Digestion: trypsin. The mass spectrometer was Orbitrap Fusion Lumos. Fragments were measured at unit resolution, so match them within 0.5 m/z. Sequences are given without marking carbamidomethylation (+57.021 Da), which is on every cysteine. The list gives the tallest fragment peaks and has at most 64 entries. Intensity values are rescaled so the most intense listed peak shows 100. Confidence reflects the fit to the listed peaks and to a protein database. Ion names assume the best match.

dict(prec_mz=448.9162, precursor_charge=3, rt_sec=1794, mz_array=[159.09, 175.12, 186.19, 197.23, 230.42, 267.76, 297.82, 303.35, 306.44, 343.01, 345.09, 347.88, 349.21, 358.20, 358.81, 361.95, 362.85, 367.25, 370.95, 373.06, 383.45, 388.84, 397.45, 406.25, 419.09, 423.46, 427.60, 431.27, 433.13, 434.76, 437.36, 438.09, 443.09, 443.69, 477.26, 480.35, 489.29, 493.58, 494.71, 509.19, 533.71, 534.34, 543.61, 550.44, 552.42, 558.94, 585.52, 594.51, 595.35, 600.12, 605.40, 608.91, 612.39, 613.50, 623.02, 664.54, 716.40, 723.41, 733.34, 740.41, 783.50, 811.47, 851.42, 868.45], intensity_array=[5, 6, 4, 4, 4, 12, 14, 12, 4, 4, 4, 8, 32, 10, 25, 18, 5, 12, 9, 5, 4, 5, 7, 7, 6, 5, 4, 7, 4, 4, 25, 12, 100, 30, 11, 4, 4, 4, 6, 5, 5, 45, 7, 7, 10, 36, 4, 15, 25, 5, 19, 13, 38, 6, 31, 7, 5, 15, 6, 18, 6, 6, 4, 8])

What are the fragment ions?
175.12 y1, 349.21 y3, 477.26 y4, 534.34 y5, 267.76 y5++, 605.40 y6, 303.35 y6++, 733.34 y7, 367.25 y7++, 552.42 y10++, 608.91 y11++, 612.39 b5, 740.41 b6, 370.95 b6++, 811.47 b7, 868.45 b8, 434.76 b8++, 358.20 y7-H2O++, 480.35 b4-NH3, 595.35 b5-NH3, 723.41 b6-NH3, 851.42 b8-NH3, 361.95 b6-H2O++ or b10+++, 443.09 precursor-H2O+++, 613.50 b5 isotope

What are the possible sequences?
{"QIRVDQAGKSSR": "very strong, 99%"}

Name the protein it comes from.
Cold-inducible RNA-binding protein-like (LOC110081132, A0A6J0U042), residues 76 to 87.